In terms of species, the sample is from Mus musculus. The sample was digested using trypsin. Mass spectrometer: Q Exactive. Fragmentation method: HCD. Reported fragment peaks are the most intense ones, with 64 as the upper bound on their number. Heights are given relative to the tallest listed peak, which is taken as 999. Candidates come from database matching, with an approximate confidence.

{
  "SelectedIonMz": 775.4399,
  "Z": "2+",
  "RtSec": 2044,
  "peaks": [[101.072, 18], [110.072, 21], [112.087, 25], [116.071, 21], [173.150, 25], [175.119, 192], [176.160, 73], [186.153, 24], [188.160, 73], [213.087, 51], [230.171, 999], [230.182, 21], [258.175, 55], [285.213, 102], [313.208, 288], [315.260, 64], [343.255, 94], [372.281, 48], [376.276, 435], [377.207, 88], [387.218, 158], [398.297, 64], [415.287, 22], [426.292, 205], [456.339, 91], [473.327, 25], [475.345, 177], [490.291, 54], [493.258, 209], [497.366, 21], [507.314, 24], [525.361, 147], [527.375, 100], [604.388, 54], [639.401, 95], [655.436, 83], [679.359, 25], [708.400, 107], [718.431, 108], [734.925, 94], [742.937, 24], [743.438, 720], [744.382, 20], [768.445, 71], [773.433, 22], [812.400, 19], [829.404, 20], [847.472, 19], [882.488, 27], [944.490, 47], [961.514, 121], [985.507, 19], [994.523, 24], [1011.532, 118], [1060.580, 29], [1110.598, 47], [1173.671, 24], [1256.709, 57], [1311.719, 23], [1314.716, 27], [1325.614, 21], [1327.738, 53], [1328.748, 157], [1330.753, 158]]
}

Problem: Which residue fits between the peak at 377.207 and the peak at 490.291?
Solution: The two peaks differ by 113.084; this matches leucine or isoleucine (L/I), residue mass 113.084.

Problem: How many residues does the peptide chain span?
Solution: 9 residues in total.

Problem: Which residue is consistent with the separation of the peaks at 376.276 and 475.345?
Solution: The distance between the peaks is 99.069, which fits the residue mass of valine (V), 99.068.

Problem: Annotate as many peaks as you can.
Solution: y1+ at 376.276; y2+ at 475.345; y3+ at 604.388; y4+ at 718.431; y5+ at 847.472; y6+ at 961.514; y7+ at 1060.580; y8+ at 1173.671; b1+ at 377.207; b2+ at 490.291; y6-NH3+ at 944.490; b2-CH4SO+ at 426.292; b3-CH4SO+ at 525.361; b4-CH4SO+ at 639.401; b5-CH4SO+ at 768.445; b6-CH4SO+ at 882.488; b7-CH4SO+ at 1011.532; b8-CH4SO+ at 1110.598; parent-CH4SO++ at 743.438; whole tag at 230.171

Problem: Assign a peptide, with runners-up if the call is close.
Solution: [+229.1629]-M[+15.9949]LVNENEVK[+229.1629]
Estimated probability: 0.99

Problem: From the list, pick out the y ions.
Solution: y1, y2, y3, y4, y5, y6, y7 and y8.

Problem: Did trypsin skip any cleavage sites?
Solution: Missed cleavages: none.